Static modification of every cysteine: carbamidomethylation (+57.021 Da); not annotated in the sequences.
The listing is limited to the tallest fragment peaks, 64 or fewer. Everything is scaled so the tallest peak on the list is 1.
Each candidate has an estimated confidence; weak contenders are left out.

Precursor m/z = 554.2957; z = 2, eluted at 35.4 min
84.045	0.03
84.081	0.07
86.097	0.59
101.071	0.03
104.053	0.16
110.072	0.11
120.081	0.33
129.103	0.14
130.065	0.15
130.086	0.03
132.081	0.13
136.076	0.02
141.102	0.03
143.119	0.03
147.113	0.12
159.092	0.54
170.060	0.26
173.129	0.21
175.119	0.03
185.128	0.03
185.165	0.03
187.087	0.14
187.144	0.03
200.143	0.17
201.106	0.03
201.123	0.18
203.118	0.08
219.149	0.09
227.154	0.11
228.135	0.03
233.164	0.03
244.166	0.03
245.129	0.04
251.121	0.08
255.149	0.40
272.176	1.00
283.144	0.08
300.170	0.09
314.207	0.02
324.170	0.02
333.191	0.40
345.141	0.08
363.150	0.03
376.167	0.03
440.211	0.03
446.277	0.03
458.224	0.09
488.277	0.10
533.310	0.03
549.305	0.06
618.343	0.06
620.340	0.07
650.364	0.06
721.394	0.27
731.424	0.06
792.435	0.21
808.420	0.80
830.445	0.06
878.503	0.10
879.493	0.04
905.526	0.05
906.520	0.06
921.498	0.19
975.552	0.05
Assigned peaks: 147.113: y1+ +K | 333.191: y2+ +W | 446.277: y3+ +I | 533.310: y4+ +S | 620.340: y5+ +S | 721.394: y6+ +T | 808.420: y7+ +S | 921.498: y8+ +I | 300.170: b2+ +WI | 129.103: y1-H2O+ | 130.086: y1-NH3+ | 272.176: a2+ | 173.129: internal IS-CO | 201.123: internal IS | 363.150: internal STSS | 84.081: immonium K-NH3 | 86.097: immonium L/I | 159.092: immonium W
ID: WISTSSIWK
Estimated probability: 0.99
Not ruled out: -
Chemical formula: C53H78N12O14
Calculated monoisotopic mass: 1106.5760 Da
Neutral mass: 1106.577 Da
Residues whose order the peaks leave open: none

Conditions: Organism: Homo sapiens. Experimental condition: run type: fraction series; strain: Hep3B; material: cells; health: hepatocellular carcinoma; method: Q Exactive, data-dependent LC-MS/MS; fraction: fraction 18. The method of fragmentation was HCD.